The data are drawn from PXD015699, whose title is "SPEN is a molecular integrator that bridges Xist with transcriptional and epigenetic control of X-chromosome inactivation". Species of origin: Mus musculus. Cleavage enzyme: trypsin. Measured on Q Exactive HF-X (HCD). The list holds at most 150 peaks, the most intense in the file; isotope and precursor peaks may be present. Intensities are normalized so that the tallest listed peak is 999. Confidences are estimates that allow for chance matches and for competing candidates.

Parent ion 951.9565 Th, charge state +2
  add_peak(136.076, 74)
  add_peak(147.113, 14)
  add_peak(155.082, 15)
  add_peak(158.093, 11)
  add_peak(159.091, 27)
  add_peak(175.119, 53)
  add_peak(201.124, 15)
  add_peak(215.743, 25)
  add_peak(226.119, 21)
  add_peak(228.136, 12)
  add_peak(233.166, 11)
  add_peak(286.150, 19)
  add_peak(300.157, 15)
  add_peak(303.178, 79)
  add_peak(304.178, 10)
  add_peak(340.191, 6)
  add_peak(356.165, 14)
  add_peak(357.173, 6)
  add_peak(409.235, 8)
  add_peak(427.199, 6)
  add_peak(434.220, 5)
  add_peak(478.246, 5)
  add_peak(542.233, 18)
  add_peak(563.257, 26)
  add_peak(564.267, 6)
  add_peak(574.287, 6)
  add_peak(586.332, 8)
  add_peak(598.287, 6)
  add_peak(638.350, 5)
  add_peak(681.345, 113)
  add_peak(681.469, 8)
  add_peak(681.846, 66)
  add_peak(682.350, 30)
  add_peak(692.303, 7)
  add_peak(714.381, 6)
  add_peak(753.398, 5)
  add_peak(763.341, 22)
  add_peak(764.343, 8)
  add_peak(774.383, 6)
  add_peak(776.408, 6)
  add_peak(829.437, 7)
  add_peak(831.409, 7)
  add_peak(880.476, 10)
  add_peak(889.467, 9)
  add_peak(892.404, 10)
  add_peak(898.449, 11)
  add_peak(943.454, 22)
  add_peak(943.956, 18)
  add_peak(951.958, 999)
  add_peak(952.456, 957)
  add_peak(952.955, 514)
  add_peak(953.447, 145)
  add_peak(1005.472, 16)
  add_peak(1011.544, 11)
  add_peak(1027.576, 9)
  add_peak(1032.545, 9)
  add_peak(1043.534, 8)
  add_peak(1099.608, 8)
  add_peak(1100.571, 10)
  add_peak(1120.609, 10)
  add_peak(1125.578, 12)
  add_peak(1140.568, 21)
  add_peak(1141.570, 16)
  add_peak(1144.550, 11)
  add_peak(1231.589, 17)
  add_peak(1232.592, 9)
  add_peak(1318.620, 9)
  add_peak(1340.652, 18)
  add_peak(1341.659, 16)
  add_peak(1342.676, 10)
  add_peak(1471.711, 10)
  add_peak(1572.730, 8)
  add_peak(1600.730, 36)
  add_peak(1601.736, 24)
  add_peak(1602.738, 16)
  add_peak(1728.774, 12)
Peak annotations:
175.119 → y1 +R
303.178 → y2 +Q
563.257 → y4 +ME
692.303 → y5 +E
763.341 → y6 +A
1005.472 → y8 +LE
681.345 → y11 2+ +ISR
774.383 → y13 2+ +AD
356.165 → b3 +(pyro)-QML
427.199 → b4 +A
542.233 → b5 +D
898.449 → b8 +ISR
1011.544 → b9 +L
1140.568 → b10 +E
1340.652 → b12 +AE
1471.711 → b13 +M
1600.730 → b14 +E
1728.774 → b15 +Q
158.093 → y1-NH3
286.150 → y2-NH3
1144.550 → y9-NH3
1231.589 → y10-NH3
943.454 → precursor-NH3 2+
951.958 → precursor 2+
201.124 → int. IS
300.157 → int. LAD
304.178 → y2 isotope
681.846 → y11 2+ isotope
682.350 → y11 2+ 2nd isotope
764.343 → y6 isotope
943.956 → precursor-NH3 2+ isotope
952.456 → precursor 2+ isotope
952.955 → precursor 2+ 2nd isotope
1141.570 → b10 isotope
1232.592 → y10-NH3 isotope
1341.659 → b12 isotope
1601.736 → b14 isotope
1602.738 → b14 2nd isotope
Peptide: (pyro)-QMLADISRLEAEMEQR
Estimated confidence: 99%
Modifications: cyclisation to pyroglutamate on the N-terminus
Elemental formula: C78H131N23O28S2
Monoisotopic mass: 1901.8975 Da
Precursor error: +0.5 ppm
Explained intensity: 85%
Bonds covered: 11 of 15
From protein: OTU domain-containing protein 6A (Otud6a, Q6IE21)
Organism: Mus musculus
Measured neutral mass: 1901.898 Da